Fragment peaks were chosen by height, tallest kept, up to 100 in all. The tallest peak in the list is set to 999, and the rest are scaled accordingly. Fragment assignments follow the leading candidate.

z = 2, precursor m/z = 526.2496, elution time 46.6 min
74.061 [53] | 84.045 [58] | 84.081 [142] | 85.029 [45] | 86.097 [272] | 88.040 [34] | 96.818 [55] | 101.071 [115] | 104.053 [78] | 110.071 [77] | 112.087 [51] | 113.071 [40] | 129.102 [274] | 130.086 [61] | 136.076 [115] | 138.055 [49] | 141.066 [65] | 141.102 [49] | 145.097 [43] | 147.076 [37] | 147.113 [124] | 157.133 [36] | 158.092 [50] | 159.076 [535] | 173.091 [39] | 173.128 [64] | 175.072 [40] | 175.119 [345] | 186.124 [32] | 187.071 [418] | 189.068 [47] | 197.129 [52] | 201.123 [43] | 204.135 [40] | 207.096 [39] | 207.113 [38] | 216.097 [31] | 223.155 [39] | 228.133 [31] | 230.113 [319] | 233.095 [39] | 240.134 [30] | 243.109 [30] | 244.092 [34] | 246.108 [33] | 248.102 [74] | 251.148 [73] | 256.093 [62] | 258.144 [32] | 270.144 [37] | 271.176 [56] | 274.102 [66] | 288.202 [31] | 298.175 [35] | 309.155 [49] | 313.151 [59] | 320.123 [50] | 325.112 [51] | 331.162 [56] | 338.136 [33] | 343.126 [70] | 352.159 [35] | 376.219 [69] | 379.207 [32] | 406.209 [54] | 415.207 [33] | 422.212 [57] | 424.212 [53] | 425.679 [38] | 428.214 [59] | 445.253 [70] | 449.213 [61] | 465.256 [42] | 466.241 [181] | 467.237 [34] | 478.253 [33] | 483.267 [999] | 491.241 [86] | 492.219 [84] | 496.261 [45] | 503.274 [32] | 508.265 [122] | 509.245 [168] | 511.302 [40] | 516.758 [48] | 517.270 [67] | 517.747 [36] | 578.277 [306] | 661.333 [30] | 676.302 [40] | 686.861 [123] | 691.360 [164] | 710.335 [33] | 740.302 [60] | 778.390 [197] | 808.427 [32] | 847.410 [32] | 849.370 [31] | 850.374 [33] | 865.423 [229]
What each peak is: 74.061 = imm(T), 84.045 = imm(Q-17), 84.081 = imm(K-17), 86.097 = imm(L/I), 88.040 = a1, 101.071 = imm(Q), 129.102 = y1-18, 130.086 = y1-17, 147.113 = y1, 159.076 = a2, 187.071 = b2, 246.108 = a3, 256.093 = b3-18, 258.144 = y2-17, 274.102 = b3, 343.126 = b4-18, 376.219 = y3, 424.212 = y8-18^2, 491.241 = y4, 578.277 = y5, 691.360 = y6, 778.390 = y7, 847.410 = y8-18, 865.423 = y8
Proposed peptide: DASSLSDTQK
Posterior probability: 99%
Also possible: nothing close
Mods: none
Calculated monoisotopic mass: 1050.4829 Da
Bond coverage: 7 of 9
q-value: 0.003
Termini: one end was not made by the enzyme

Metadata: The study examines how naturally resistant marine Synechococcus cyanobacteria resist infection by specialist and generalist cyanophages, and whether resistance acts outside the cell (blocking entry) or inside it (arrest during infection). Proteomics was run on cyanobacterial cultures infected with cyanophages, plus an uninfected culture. Protease for the digest: trypsin. Mass spectrometer: Q Exactive. Fragmentation method: HCD.